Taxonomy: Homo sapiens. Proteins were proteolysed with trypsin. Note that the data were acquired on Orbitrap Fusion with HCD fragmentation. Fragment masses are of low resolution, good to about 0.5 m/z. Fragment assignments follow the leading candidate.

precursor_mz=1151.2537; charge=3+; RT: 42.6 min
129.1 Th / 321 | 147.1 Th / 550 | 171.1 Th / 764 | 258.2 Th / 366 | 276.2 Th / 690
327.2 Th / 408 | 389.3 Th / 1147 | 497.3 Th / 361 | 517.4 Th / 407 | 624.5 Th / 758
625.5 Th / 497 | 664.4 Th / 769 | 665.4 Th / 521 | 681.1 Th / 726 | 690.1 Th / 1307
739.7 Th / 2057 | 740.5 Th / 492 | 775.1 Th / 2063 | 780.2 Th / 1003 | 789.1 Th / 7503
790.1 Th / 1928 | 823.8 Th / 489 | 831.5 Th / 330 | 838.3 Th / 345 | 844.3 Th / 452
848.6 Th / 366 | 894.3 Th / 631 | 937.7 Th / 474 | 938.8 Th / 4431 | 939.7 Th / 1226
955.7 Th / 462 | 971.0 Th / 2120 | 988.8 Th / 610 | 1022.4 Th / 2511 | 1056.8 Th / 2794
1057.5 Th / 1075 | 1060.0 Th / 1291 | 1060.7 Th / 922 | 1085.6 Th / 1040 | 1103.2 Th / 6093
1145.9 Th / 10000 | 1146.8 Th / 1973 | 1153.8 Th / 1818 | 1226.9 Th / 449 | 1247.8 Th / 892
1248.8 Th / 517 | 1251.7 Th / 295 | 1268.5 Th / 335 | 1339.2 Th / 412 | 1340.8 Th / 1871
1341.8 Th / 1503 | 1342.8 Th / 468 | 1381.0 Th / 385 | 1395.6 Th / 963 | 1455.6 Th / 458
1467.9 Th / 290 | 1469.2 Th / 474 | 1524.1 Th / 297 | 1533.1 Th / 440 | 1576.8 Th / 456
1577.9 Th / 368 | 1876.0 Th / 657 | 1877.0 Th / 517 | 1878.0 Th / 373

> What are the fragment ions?
y1 147.1, y2 276.2, y3 389.3, y4 517.4, y5 664.4, y7 848.6, y10 1247.8, y10++ 624.5, y16 1876.0, y16++ 938.8, y18++ 1056.8, y21++ 1226.9, y25++ 1455.6, y25+++ 971.0, y28+++ 1085.6, b3 327.2, b8 844.3, b12 1340.8, b13++ 739.7, b14 1576.8, b14++ 789.1, b17++ 937.7, b20++ 1103.2, b28+++ 1060.0, y1-H2O 129.1, y2-H2O 258.2, y7-NH3 831.5, y20-H2O++ 1153.8, b14-H2O++ 780.2, a2 171.1, y10 iso1 1248.8, b12 iso1 1341.8, b14 iso1 1577.9, y16 iso1 1877.0

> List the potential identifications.
VVQTDETARKPDHVPISSEDERNAIFQLEK
Confidence in the match: very strong
Other candidates: none

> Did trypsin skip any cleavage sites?
Cleavage did not occur after R9 and R22; the total is 2.

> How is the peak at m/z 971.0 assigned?
The identity of the m/z 971.0 peak is y25+++: the last 25 residues (ETARKPDHVPISSEDERNAIFQLEK), charge 3+.

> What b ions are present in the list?
b3, b8, b12, b13, b14, b17, b20 and b28.